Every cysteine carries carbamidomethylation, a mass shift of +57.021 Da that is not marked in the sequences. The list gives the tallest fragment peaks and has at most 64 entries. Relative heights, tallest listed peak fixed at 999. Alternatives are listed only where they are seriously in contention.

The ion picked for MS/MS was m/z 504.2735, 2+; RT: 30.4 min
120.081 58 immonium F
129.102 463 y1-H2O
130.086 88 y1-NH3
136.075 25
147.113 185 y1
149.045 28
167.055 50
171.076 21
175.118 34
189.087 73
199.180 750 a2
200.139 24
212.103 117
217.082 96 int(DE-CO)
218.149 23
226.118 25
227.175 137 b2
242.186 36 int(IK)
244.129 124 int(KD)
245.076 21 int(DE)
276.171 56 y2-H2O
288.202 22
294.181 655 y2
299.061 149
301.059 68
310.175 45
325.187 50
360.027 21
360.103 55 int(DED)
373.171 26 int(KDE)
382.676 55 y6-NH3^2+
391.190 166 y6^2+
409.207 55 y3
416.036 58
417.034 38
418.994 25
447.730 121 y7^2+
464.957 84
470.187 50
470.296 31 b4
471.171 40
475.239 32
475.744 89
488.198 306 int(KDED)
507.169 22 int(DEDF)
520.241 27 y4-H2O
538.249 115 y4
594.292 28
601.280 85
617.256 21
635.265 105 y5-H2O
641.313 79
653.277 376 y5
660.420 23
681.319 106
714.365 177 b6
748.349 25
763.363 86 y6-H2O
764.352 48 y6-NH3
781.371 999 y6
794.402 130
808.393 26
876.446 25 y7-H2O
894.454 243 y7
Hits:
1) IIKDEDFK [0.99]
Monoisotopic mass: 1006.5335 Da | Precursor error: -1.1 ppm | Bonds covered: 7 of 7 | Source protein: Thioredoxin domain-containing protein 3 (NME8, Q8N427) | Protein positions: 337-344 | Precursor neutral mass: 1006.532 Da | Residues the ladder does not order: none

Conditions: The biological material was derived from Homo sapiens. Digestion protease: trypsin. Fragmentation type: HCD.